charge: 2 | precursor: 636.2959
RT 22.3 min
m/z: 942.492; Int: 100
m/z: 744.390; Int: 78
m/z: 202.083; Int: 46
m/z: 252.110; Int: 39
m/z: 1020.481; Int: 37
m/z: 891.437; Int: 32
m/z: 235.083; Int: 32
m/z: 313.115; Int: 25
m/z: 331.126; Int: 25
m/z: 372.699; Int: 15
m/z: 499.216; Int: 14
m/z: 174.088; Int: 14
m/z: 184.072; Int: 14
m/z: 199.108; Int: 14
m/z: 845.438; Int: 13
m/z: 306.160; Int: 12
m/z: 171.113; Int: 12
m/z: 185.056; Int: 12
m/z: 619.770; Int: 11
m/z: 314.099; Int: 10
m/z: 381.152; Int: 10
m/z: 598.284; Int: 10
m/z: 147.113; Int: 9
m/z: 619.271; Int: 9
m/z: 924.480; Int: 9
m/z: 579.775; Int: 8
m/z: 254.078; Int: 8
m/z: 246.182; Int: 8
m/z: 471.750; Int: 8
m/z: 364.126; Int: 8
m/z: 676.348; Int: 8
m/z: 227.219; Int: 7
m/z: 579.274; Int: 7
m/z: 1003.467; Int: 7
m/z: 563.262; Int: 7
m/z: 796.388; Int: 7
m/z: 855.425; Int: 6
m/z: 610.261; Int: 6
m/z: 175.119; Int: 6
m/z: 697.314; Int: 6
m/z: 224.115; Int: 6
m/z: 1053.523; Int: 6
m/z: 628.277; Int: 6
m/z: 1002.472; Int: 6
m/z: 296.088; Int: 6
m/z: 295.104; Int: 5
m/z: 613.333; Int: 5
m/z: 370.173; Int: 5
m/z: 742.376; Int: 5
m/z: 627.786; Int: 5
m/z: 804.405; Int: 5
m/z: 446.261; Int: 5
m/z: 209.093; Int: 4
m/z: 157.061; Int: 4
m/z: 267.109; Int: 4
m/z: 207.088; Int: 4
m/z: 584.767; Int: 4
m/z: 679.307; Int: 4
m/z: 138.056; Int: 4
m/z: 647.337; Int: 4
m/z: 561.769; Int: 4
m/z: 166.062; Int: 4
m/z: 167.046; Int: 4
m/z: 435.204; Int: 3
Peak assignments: 175.119 (y1); 306.160 (y2); 435.204 (y3); 563.262 (y4); 676.348 (y5); 804.405 (y6); 891.437 (y7); 1020.481 (y8); 579.274 (y9^2); 252.110 (b2); 381.152 (b3); 1002.472 (y8-18); 235.083 (b2-17); 364.126 (b3-17); 224.115 (a2); 627.786 (prec-17^2); 579.775 (y9^2 isotope); 1003.467 (y8-18 isotope)
Candidates, best first:
1. NHESQIQEMR, 99%
Modified residues: none; Theoretical neutral mass: 1270.5724 Da; Backbone bonds with an ion: 9 of 9; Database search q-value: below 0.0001; Organism: Danio rerio; Measured neutral mass: 1270.577 Da; Residues whose order the peaks leave open: none

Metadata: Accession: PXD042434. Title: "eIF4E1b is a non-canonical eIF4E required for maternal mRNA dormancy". The sample derives from Danio rerio. Enzyme: trypsin. Frag. method: HCD.